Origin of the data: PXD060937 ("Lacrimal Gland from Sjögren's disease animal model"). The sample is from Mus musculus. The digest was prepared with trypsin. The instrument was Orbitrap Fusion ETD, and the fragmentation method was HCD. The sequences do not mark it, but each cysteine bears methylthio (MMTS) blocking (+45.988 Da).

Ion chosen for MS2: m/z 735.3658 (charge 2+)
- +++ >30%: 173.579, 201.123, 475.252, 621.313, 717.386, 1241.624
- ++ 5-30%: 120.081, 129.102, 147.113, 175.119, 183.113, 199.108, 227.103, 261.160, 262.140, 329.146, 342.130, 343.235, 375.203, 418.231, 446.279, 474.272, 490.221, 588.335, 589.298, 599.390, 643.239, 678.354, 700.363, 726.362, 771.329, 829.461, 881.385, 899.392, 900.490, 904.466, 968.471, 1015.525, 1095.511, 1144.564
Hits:
1. EVPEDWDKQPVK | 99%
Chemical formula: C66H100N16O22 | Monoisotopic mass: 1468.7198 Da | Share of listed intensity explained: 48% | Bond coverage: 7 of 11 | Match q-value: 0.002 | Protein match: Protein disulfide-isomerase (P4hb, P09103) | Residues: 361-372 | Species: Mus musculus | Neutral mass: 1468.717 Da | Peptide ends: one end was not made by the enzyme | Order not shown by the fragments: E1-V2, W6-D7, K8-Q9, P10-V11
Interpreted peaks: y1 at 147.113, y3 at 343.235, y5 at 599.390, y7 at 900.490, y8 at 1015.525, y9 at 1144.564, y10 at 1241.624, y10^2 at 621.313, y1-H2O at 129.102, a2 at 201.123, precursor-H2O^2 at 726.362, internal-PED at 342.130, internal-PEDWD at 643.239, internal-PEDWDK at 771.329